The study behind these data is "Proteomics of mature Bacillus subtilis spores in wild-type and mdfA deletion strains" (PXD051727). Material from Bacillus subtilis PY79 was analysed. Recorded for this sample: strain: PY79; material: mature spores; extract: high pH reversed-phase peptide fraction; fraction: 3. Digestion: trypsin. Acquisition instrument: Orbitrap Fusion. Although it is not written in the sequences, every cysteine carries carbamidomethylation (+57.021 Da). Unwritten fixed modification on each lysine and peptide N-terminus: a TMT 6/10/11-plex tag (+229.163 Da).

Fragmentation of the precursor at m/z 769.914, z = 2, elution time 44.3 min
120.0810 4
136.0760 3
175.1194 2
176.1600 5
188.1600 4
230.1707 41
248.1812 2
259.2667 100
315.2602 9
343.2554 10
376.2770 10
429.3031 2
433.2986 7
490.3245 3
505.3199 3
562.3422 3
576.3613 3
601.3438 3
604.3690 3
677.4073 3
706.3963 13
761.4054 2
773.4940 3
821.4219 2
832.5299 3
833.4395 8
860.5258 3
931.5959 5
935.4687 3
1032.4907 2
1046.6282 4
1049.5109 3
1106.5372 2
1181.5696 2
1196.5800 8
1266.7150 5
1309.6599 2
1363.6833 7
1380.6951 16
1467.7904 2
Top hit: IFNNDGSEGK
Probability: 99%
Elemental formula: C61[13C]8H109N15[15N]2O22
Theoretical neutral mass: 1537.8142 Da
Matched intensity: 43%
Bonds covered: 8 of 9
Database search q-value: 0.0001
Taxon: Bacillus subtilis
Neutral mass: 1537.813 Da
Order not shown by the fragments: G6-S7
Annotated peaks: 120.0810 -> imm. F, 230.1707 -> whole tag, 315.2602 -> a1, 343.2554 -> b1, 376.2770 -> y1, 433.2986 -> y2, 490.3245 -> b2, 562.3422 -> y3, 604.3690 -> b3, 706.3963 -> y5, 761.4054 -> prec-17^2, 821.4219 -> y6, 833.4395 -> b5, 935.4687 -> y7, 1032.4907 -> y8-17, 1049.5109 -> y8, 1106.5372 -> b8, 1196.5800 -> y9